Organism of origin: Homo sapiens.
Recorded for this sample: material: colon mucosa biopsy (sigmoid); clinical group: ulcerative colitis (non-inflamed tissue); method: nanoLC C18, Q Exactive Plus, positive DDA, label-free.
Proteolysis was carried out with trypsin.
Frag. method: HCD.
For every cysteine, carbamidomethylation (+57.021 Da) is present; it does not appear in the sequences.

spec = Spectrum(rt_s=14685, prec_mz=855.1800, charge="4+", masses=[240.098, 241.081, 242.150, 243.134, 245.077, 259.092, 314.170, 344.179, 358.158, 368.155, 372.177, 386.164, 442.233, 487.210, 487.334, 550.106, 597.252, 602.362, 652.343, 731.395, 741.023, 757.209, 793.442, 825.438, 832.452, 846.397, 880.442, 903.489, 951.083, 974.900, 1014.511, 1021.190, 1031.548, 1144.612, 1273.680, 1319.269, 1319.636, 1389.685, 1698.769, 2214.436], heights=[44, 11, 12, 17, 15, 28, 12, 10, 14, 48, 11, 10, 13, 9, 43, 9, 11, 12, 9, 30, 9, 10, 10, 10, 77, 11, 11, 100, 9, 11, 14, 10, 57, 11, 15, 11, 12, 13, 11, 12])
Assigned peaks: 487.334 y(4)+; 602.362 y(5)+ +D; 731.395 y(6)+ +E; 832.452 y(7)+ +T; 903.489 y(8)+ +A; 1031.548 y(9)+ +Q; 1273.680 y(11)+ +EL; 880.442 y(15)++; 314.170 b(3)+ +ALE; 442.233 b(4)+ +Q; 1014.511 y(9)-NH3+; 241.081 int EE-H2O; 242.150 int QL; 243.134 int LE; 245.077 int ED; 259.092 int EE; 358.158 int VEE; 368.155 int EQQ-H2O; 372.177 int LEE; 386.164 int EQQ
Candidates:
1. ALEQQVEEMKTQLEELEDELQATEDAKLR at M+1 - 90%
Modified residues: none | Bond coverage: 10 of 28 | Precursor neutral mass: 3416.691 Da (M+1 peak) | Order not fixed by the main ion series: A1-E3, Q5-E14, E15-D18, E19-L20, A26-R29